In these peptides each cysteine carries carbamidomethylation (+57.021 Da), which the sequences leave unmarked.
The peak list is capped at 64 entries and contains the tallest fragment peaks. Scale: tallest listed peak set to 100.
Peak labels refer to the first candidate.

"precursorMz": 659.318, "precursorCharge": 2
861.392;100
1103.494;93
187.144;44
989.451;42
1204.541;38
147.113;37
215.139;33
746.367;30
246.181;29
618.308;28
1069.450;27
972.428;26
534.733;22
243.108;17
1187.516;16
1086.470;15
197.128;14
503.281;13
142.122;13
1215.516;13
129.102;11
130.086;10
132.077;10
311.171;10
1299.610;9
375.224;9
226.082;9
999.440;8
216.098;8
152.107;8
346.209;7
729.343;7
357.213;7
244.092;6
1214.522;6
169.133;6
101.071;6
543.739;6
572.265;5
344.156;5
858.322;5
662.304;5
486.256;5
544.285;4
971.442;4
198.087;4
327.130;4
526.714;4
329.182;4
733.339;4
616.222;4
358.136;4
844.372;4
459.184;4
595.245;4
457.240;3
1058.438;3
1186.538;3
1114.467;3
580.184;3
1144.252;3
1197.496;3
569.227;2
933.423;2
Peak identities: 147.113 y(1) | 246.181 y(2) | 375.224 y(3) | 503.281 y(4) | 618.308 y(5) | 746.367 y(6) | 861.392 y(7) | 989.451 y(8) | 1103.494 y(9) | 1204.541 y(10) | 215.139 b(2) | 329.182 b(3) | 457.240 b(4) | 572.265 b(5) | 129.102 y(1)-H2O | 130.086 y(1)-NH3 | 357.213 y(3)-H2O | 486.256 y(4)-NH3 | 729.343 y(6)-NH3 | 844.372 y(7)-NH3 | 971.442 y(8)-H2O | 972.428 y(8)-NH3 | 1086.470 y(9)-NH3 | 543.739 y(9)-NH3^2 | 1186.538 y(10)-H2O | 1187.516 y(10)-NH3 | 197.128 b(2)-H2O | 311.171 b(3)-H2O | 187.144 a(2) | 198.087 int TN-H2O | 216.098 int TN | 243.108 int NQ | 244.092 int QD | 344.156 int TNQ | 358.136 int NQD | 459.184 int TNQD | 101.071 immonium Q
Peptide call: LTNQDQDQEVK
Estimated confidence: near certain
Mods: none
Elemental formula: C53H88N16O23
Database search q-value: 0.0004
Measured neutral mass: 1316.621 Da

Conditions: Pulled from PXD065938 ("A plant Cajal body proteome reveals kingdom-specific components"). The sample was sourced from Nicotiana benthamiana. Experimental condition: material: leaf nuclear fractions and isolated Cajal bodies; extract: fluorescence-activated sorted nuclei and particles, crosslink reversed; method: label-free, Orbitrap Exploris 480, top20 HCD; pooled peak list. Proteolysis was carried out with trypsin. Multiply charged fragments may be listed at their singly charged m/z, since the data were charge-deconvoluted.